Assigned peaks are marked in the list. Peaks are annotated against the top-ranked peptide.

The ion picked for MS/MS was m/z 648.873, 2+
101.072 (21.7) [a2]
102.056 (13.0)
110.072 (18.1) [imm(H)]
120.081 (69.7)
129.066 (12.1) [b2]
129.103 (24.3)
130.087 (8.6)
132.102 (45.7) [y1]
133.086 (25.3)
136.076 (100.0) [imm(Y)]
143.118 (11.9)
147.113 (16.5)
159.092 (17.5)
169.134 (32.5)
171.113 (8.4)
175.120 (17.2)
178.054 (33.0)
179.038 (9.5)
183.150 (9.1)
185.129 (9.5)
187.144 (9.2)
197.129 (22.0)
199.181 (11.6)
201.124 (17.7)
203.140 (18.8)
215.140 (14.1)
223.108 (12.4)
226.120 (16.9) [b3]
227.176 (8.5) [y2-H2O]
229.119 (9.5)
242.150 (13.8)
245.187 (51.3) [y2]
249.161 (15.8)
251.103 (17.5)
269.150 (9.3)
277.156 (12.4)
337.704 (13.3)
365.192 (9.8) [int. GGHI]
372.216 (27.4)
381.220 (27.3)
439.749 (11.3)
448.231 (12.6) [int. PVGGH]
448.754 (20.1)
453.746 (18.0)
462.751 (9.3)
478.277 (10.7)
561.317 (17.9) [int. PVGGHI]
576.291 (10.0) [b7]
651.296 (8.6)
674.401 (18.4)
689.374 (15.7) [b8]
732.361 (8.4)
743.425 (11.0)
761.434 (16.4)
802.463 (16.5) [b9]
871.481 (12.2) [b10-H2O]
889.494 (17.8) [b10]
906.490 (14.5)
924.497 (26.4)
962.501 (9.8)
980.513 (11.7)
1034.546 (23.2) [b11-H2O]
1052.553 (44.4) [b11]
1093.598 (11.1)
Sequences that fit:
- GAPVGGHILSYLL 99%
Modified residues: none | Chemical formula: C61H97N15O16 | Monoisotopic mass: 1295.7238 Da | Matched intensity: 37% | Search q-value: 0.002 | Protein: Unconventional myosin-Ic (MYO1C, O00159) | Measured neutral mass: 1295.731 Da | Cleavage: one end was not made by the enzyme | Residues the ladder does not order: G1-A2, V4-H7

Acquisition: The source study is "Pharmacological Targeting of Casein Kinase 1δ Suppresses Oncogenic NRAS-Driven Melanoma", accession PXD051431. The sample is from Homo sapiens. Experimental condition: strain: SK-MEL-103; material: cells; treatment: bait: FLAG-S-NRAS Q61R; extract: tandem affinity purification (anti-FLAG then S-protein). Enzymatic digestion was performed using trypsin. How were the spectra acquired? On Q Exactive, using HCD.